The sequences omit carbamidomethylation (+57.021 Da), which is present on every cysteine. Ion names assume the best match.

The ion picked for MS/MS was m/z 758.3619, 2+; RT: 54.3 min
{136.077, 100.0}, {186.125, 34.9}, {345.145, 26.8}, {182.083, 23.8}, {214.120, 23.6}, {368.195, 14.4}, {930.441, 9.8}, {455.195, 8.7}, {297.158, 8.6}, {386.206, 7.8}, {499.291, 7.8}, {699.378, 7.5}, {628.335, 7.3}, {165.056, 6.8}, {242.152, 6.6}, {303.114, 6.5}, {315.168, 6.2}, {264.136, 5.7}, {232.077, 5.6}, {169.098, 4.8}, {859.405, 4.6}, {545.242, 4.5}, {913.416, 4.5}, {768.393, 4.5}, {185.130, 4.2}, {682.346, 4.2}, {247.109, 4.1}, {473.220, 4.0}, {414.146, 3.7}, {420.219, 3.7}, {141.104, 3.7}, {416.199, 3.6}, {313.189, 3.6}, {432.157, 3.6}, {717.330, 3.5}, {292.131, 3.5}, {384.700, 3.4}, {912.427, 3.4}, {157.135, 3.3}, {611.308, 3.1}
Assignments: Imm-Y 136.077, internal AL-CO 157.135, y1 182.083, internal AL 185.130, a2 186.125, b2 214.120, internal AC 232.077, internal LQ 242.152, internal QY-CO 264.136, internal QY 292.131, b3-H2O 297.158, internal ACA 303.114, internal ALQ 313.189, b3 315.168, y2 345.145, b4-H2O 368.195, b4 386.206, internal ACAL 416.199, internal EACA 432.157, y3-H2O 455.195, internal CALQ 473.220, b5 499.291, b6-NH3 611.308, b6 628.335, b7-NH3 682.346, b7 699.378, b8 859.405, b9-H2O 912.427, b9-NH3 913.416, b9 930.441
Candidates, best first:
* NVTALEACALQYY (prob. 99%)
Formula: C67H102N16O22S | Mass error: +1.1 ppm | Bond coverage: 10 of 12 | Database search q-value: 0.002 | Precursor neutral mass: 1514.709 Da | Residues the ladder does not order: N1-V2, L10-Q11

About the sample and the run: For digestion, trypsin was used. Mass spectrometer Orbitrap Exploris 480, fragmentation HCD.